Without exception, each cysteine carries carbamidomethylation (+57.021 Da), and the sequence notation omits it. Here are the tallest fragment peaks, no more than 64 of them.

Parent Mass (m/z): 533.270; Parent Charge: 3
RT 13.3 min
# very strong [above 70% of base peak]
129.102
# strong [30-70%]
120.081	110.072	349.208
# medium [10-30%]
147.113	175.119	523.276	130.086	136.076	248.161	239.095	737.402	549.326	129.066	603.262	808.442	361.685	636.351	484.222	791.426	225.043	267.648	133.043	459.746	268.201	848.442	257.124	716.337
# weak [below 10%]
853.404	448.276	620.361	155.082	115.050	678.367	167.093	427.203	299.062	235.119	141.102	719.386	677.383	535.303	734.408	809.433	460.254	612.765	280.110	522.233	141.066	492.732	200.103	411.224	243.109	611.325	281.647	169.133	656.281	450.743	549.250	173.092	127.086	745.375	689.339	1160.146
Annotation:
129.102  b2(2+)
120.081  immonium F
349.208  y3
147.113  y1
130.086  y1-NH3
248.161  y2
549.326  y5
129.066  internal-GA
791.426  y9
133.043  immonium C(cam)
848.442  y10
448.276  y4
620.361  y6
155.082  internal-AT-H2O
115.050  internal-GG
677.383  y7
734.408  y8
243.109  internal-GGGA
173.092  internal-AT
Proposed sequence: KKGECFGGGGATVTTK [almost certain]
Mods: only the fixed ones; Molecular formula: C67H112N20O23S; Intensity explained: 48%; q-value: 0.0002; Observed mass: 1596.788 Da

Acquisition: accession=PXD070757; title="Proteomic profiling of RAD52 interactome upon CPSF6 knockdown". The sample derives from Homo sapiens. Recorded for this sample: strain: HEK293T; material: cells; genotype: control shRNA; treatment: RAD52-FLAG bait; extract: anti-FLAG immunoprecipitation. Proteins were digested with trypsin. Mass spectrometer Q Exactive, fragmentation HCD.